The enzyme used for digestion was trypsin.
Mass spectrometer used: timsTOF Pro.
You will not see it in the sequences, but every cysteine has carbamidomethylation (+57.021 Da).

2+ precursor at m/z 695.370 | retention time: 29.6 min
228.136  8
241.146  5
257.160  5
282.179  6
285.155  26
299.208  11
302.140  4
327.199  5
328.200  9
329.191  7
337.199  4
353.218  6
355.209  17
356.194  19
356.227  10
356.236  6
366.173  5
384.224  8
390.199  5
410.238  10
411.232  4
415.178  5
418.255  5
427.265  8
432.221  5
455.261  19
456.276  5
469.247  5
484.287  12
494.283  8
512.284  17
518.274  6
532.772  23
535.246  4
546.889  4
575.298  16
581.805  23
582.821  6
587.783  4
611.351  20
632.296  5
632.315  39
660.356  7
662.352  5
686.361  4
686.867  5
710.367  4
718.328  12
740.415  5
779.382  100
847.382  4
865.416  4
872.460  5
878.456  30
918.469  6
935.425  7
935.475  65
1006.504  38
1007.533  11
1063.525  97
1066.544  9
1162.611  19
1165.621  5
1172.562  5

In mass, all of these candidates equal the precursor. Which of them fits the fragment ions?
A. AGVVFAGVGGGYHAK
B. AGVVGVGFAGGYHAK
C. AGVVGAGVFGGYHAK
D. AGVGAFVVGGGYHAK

C; AGVVGAGVFGGYHAK. Matched b and y ions: 11 for A, 13 for B, 19 for C and 11 for D.

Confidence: 0.99
Peaks accounted for: 355.209 is y3+, 518.274 is y4+, 575.298 is y5+, 632.315 is y6+, 779.382 is y7+, 390.199 is y7++, 878.456 is y8+, 935.475 is y9+, 1006.504 is y10+, 1063.525 is y11+, 1162.611 is y12+, 581.805 is y12++, 228.136 is b3+, 327.199 is b4+, 384.224 is b5+, 455.261 is b6+, 512.284 is b7+, 611.351 is b8+, 872.460 is b11+, 337.199 is y3-H2O+, 740.415 is b9-H2O+, 299.208 is a4+, 356.227 is a5+, 427.265 is a6+, 484.287 is a7+, 686.361 is p-H2O++, 686.867 is p-NH3++, 285.155 is int. VGAG